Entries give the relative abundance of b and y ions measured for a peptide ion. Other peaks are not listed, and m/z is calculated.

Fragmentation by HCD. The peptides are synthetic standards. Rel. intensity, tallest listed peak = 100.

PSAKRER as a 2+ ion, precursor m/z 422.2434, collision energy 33
peak 175.1190 100 <y(1)+>
peak 185.0921 18 <b(2)+>
peak 304.1616 11 <y(2)+>
peak 330.2010 11 <y(5)++>
peak 373.7170 23 <y(6)++>
peak 540.3253 9 <b(5)+>
peak 659.3947 11 <y(5)+>
peak 669.3679 14 <b(6)+>
peak 746.4268 22 <y(6)+>

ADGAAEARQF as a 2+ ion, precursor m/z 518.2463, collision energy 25
peak 166.0863 9 <y(1)+>
peak 187.0713 21 <b(2)+>
peak 244.0928 37 <b(3)+>
peak 315.1299 27 <b(4)+>
peak 361.1850 7 <y(6)++>
peak 386.1670 9 <b(5)+>
peak 425.2143 6 <y(8)++>
peak 450.2459 12 <y(3)+>
peak 515.2096 4 <b(6)+>
peak 521.2831 47 <y(4)+>
peak 650.3256 55 <y(5)+>
peak 721.3628 100 <y(6)+>
peak 742.3478 7 <b(8)+>
peak 792.3999 8 <y(7)+>
peak 849.4213 34 <y(8)+>
peak 870.4064 5 <b(9)+>

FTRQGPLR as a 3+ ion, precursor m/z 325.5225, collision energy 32
peak 175.1190 98 <y(1)+>
peak 193.1315 3 <y(3)++>
peak 288.2030 47 <y(2)+>
peak 363.7221 20 <y(6)++>
peak 385.2558 19 <y(3)+>
peak 414.2459 100 <y(7)++>
peak 442.2773 31 <y(4)+>
peak 570.3358 28 <y(5)+>